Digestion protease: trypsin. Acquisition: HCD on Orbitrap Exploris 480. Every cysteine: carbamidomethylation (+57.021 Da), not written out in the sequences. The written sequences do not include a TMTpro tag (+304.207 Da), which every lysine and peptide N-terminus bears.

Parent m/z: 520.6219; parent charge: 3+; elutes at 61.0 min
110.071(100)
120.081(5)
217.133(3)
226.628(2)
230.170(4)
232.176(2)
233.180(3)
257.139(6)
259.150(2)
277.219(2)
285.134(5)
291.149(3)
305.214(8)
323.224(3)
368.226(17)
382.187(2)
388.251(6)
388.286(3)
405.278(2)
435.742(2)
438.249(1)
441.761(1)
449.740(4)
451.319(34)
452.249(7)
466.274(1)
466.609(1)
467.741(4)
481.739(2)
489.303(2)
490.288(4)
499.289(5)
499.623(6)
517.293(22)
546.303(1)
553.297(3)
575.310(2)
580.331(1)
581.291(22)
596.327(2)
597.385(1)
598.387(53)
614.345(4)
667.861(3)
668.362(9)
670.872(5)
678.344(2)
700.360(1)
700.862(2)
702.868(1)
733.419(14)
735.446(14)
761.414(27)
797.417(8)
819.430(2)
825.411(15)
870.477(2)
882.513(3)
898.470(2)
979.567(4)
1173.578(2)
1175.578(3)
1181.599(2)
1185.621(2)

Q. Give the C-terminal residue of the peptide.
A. K, that is, lysine.

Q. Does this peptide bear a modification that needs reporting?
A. Yes (oxidation on M1).

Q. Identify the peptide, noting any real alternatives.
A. {"M[Oxidation]EPFHFK": 0.99}

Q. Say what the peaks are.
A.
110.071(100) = imm H
120.081(5) = imm F
217.133(3) = ?
226.628(2) = ?
230.170(4) = ?
232.176(2) = ?
233.180(3) = ?
257.139(6) = internal FH-28
259.150(2) = ?
277.219(2) = ?
285.134(5) = internal FH
291.149(3) = ?
305.214(8) = tag ion
323.224(3) = ?
368.226(17) = y3^2
382.187(2) = internal PFH
388.251(6) = ?
388.286(3) = ?
405.278(2) = ?
435.742(2) = ?
438.249(1) = ?
441.761(1) = y4^2
449.740(4) = ?
451.319(34) = y1
452.249(7) = b1
466.274(1) = ?
466.609(1) = ?
467.741(4) = ?
481.739(2) = b5^2
489.303(2) = ?
490.288(4) = y5^2
499.289(5) = precursor-64^3
499.623(6) = precursor-64^3 isotope
517.293(22) = b2-64
546.303(1) = ?
553.297(3) = a2
575.310(2) = ?
580.331(1) = ?
581.291(22) = b2
596.327(2) = ?
597.385(1) = ?
598.387(53) = y2
614.345(4) = b3-64
667.861(3) = ?
668.362(9) = ?
670.872(5) = ?
678.344(2) = b3
700.360(1) = ?
700.862(2) = ?
702.868(1) = ?
733.419(14) = ?
735.446(14) = y3
761.414(27) = b4-64
797.417(8) = a4
819.430(2) = ?
825.411(15) = b4
870.477(2) = ?
882.513(3) = y4
898.470(2) = b5-64
979.567(4) = y5
1173.578(2) = ?
1175.578(3) = ?
1181.599(2) = ?
1185.621(2) = ?

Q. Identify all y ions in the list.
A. y1, y2, y3, y4 and y5.

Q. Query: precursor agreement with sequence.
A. m/z (calc) = 520.6227; error = -1.6 ppm.

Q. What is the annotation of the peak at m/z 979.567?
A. The peak at m/z 979.567 is the ion y5, which here means the last 5 residues (PFHFK), charge 1+.